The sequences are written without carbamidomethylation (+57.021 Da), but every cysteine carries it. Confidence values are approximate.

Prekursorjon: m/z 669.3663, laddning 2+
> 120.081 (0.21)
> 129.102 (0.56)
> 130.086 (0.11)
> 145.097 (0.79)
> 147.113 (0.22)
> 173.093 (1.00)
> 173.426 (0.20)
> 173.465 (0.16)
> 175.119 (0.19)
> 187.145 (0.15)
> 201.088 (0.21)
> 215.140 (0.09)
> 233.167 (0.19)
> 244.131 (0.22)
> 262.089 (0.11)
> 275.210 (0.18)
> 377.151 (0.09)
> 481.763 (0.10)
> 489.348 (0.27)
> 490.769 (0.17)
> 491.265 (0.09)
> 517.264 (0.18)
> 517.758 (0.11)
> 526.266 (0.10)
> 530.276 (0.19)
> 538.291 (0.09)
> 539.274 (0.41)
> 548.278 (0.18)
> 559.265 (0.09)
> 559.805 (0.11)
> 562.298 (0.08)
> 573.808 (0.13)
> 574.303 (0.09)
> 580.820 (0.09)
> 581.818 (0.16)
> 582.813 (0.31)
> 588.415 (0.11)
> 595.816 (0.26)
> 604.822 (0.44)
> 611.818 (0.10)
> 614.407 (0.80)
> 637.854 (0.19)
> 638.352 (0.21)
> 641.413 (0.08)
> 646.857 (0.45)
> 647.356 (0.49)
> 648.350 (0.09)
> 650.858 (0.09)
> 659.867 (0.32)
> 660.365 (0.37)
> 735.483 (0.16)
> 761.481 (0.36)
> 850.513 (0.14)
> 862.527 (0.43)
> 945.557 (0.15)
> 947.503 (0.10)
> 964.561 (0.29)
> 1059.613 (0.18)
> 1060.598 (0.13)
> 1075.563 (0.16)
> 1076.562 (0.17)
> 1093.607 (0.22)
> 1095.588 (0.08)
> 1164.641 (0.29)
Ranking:
* TAAENDFVTLKK isolated at M+1 - 90%
* ITNM(+15.99)TFPTIKR - 5%
More than one peptide fits the precursor and some of the fragments.
Modifications: none; Share of listed intensity explained: 47%; Neutral mass: 1336.718 Da (M+1 peak); Residues whose order the peaks leave open: T1-A2, T9-L10
Assigned peaks, taking the likeliest candidate: 120.081 -> imm. F, 129.102 -> y1-H2O, 130.086 -> y1-NH3, 145.097 -> a2, 147.113 -> y1, 173.093 -> b2, 244.131 -> b3, 275.210 -> y2, 377.151 -> internal NDF, 489.348 -> y4, 538.291 -> y9-H2O^2, 573.808 -> y10-H2O^2, 574.303 -> y10-NH3^2, 582.813 -> y10^2, 588.415 -> y5, 595.816 -> b11^2, 659.867 -> parent-H2O^2, 660.365 -> parent-NH3^2, 735.483 -> y6, 850.513 -> y7, 964.561 -> y8, 1075.563 -> y9-H2O, 1076.562 -> y9-NH3, 1093.607 -> y9, 1164.641 -> y10

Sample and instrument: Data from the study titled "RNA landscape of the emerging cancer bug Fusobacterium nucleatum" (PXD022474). This one is from Fusobacterium nucleatum subsp. nucleatum ATCC 23726. Digestion of the proteins employed trypsin. Spectra from Orbitrap Fusion, fragmentation method HCD.